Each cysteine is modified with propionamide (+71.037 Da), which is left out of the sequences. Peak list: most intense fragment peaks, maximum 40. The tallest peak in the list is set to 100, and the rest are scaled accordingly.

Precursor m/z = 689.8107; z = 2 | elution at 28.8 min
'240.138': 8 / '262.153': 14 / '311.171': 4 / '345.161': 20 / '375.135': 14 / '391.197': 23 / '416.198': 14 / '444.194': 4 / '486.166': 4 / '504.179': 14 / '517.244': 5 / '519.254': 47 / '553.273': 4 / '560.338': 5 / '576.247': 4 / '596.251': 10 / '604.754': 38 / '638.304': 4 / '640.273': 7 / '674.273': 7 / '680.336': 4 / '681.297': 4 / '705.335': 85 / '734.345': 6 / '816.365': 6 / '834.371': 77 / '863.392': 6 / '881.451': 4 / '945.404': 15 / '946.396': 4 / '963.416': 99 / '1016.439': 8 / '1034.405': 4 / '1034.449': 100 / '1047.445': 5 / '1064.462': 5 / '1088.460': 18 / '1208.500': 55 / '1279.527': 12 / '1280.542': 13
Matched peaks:
mz,ion
262.153,y2
391.197,y3
519.254,y4
705.335,y5
834.371,y6
963.416,y7
1034.449,y8
1208.500,y9
604.754,y9^2
1279.527,y10
640.273,y10^2
345.161,b3
416.198,b4
674.273,b6
816.365,y6-H2O
945.404,y7-H2O
946.396,y7-NH3
1016.439,y8-H2O
596.251,y9-NH3^2
681.297,prec-NH3^2
375.135,internal-CAE
504.179,internal-CAEE
1280.542,y10+i
Top hit: VACAEEWQESR (99%)
Mods: only the fixed ones
Molecular formula: C57H87N17O21S
Error: +6.2 ppm
Explained intensity: 88%
Bonds covered: 9 of 10
Protein match: TIP41-like protein (TIPRL, O75663)
Location: 85-95
Observed mass: 1377.607 Da

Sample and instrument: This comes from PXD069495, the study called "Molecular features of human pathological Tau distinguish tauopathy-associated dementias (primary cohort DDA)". The sample comes from Homo sapiens. Conditions of this sample: material: cerebral cortex; clinical group: Alzheimer disease; extract: sarkosyl-insoluble fraction. The proteins had been digested by trypsin. The mass spectrometer was timsTOF Pro.